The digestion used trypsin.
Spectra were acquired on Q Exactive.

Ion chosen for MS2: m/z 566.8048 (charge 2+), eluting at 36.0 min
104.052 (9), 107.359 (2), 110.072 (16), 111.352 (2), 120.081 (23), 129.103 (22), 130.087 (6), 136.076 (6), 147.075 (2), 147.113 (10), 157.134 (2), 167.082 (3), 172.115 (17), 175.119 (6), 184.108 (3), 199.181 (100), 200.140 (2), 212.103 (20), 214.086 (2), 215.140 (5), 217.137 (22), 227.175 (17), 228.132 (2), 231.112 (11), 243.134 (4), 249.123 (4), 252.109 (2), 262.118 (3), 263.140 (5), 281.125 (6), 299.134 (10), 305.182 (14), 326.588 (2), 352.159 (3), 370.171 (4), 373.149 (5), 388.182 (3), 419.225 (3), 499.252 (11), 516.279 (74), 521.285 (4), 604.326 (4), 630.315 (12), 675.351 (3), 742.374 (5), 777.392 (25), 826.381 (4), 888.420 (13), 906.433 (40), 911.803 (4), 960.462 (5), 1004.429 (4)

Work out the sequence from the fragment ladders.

For precursor m/z 566.8048 and charge 2+: neutral mass 1131.595 Da.

With water plus a proton (19.018) as the starting point, the y ladder from the C-terminus reads:
y1 147.113: +128.095 = K
y3 305.182: +158.069 = a gap, perhaps A + S, or G + T
y4 419.225: +114.043 = N
y5 516.279: +97.054 = P
y6 630.315: +114.036 = N
y7 777.392: +147.077 = F
y8 906.433: +129.041 = E
Delta mass, final y ion to intact peptide (MH+): 226.17 = possibly L/I + L/I

Combined: {226.17}EFNPN{158.069}K. These steps give only the mass of each gap.

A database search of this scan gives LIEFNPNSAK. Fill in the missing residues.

Gap 226.17 -> LI (226.168)
Gap 158.069 -> SA (158.069)
Whole peptide: calculated 1131.592 Da, measured 1131.595.

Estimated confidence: firm, 99%
Peak assignments: 147.113: y1; 305.182: y3; 419.225: y4; 516.279: y5; 630.315: y6; 777.392: y7; 906.433: y8; 227.175: b2; 129.103: y1-H2O; 130.087: y1-NH3; 200.140: y2-H2O; 499.252: y5-NH3; 888.420: y8-H2O; 199.181: a2; 184.108: internal NP-CO; 212.103: internal NP; 215.140: internal IE-CO; 243.134: internal IE; 262.118: internal FN; 281.125: internal PNS-H2O; 299.134: internal PNS; 370.171: internal PNSA; 120.081: immonium F